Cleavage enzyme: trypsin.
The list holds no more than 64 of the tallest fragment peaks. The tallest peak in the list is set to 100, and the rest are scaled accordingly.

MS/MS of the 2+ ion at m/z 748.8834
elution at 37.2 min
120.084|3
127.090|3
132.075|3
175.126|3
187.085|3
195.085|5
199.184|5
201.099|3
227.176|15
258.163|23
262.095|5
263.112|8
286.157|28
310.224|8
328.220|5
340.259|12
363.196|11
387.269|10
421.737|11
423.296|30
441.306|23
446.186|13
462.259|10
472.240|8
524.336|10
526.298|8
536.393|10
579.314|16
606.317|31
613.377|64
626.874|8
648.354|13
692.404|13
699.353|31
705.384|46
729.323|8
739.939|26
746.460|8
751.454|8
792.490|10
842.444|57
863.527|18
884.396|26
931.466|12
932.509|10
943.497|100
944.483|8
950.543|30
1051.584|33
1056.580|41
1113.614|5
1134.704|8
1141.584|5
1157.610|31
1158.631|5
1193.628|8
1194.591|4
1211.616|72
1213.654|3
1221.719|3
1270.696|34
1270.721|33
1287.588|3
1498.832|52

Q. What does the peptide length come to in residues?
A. Length: 12 residues.

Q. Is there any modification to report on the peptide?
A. Yes, the peptide bears carbamidomethylation on C3.

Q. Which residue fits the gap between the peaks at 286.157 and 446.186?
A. It works out to 160.029, which fits cysteine (C) with carbamidomethylation (residue mass 160.031).

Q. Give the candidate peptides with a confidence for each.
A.
#1 VWC(cam)TSLHPELVR (high)

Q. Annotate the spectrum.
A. 1211.616: y10, 613.377: y5, 1051.584: y9, 606.317: y10 2+, 699.353: y11 2+, 950.543: y8, 286.157: b2, 884.396: b7, 258.163: a2, 863.527: y7, 446.186: b3, 387.269: y3, 932.509: y8-H2O, 729.323: b6-H2O, 526.298: y9 2+, 1193.628: y10-H2O, 1194.591: y10-NH3